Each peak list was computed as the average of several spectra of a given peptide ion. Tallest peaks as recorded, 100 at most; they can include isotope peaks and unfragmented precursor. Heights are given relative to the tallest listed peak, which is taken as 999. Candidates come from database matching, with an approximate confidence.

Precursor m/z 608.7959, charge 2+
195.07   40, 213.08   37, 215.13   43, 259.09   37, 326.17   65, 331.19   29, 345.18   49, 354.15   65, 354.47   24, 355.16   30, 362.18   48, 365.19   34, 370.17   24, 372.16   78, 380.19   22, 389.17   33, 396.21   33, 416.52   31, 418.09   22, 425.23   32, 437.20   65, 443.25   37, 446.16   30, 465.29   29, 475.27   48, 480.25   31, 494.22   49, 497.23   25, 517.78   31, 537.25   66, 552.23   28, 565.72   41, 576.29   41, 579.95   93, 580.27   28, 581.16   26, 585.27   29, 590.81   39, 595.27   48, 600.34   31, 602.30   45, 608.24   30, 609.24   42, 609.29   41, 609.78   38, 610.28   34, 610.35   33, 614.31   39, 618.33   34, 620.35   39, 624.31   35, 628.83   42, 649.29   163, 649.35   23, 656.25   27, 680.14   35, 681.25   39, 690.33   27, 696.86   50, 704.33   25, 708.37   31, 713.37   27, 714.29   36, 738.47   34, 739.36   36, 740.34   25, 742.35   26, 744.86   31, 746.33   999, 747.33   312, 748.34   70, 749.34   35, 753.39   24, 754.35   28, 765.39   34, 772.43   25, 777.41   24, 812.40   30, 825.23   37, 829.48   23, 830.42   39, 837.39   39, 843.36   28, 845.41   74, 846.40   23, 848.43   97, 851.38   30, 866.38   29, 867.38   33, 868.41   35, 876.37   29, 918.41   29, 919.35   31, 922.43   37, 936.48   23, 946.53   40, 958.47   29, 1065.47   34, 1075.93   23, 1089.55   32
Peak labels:
437.20  y3 +FRD
552.23  y4 +D
649.29  y5 +P
746.33  y6 +P
845.41  y7 +V
958.47  y8 +I
259.09  b2 +EE
372.16  b3 +I
354.15  b3-H2O
355.16  b3-H2O 13C
747.33  y6 13C
748.34  y6 13C2
749.34  y6 13C3
846.40  y7 13C
Assignment: EEIVPPDFRD
Match confidence: 0.99
Modifications: none
Calculated mass: 1215.5772 Da
Order taken from the database: F8-D10

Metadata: Sample species: Zea mays. Precursors were fragmented using CID.